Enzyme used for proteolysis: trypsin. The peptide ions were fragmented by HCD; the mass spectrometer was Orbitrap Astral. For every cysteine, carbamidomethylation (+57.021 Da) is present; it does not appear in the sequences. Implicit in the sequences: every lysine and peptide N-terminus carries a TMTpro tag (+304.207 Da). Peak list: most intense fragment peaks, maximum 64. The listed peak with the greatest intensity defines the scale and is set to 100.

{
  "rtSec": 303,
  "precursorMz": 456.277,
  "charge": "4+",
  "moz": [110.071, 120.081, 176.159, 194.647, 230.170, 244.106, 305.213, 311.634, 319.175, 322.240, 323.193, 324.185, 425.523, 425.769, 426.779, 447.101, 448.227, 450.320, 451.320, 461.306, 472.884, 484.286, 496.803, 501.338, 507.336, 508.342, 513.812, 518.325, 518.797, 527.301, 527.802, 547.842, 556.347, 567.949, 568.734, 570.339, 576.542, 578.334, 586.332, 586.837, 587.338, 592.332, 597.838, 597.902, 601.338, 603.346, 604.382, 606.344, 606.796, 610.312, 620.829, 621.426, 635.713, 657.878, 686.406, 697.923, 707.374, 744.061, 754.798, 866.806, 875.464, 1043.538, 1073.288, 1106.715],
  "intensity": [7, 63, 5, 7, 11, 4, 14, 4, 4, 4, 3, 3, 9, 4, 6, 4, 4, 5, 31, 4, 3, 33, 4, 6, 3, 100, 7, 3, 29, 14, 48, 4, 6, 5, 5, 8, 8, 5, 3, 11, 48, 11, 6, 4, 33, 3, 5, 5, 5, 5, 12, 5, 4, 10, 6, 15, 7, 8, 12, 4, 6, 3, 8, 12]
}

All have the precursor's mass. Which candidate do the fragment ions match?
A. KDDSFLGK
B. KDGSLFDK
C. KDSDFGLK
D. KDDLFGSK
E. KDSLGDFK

A. b and y ions with a match: 8 for A, 2 for B, 5 for C, 3 for D and 2 for E.

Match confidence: 98%
Assignments: {"y2": 508.342, "imm. F": 120.081, "b4(2+)": 527.802, "b3(2+)": 484.286, "b5(2+)": 601.338, "y1": 451.320, "b4-18(2+)": 518.797, "cleaved tag": 305.213, "b5-18(2+)": 592.332, "b6(2+)": 657.878, "b2(2+)": 426.779, "y3": 621.426}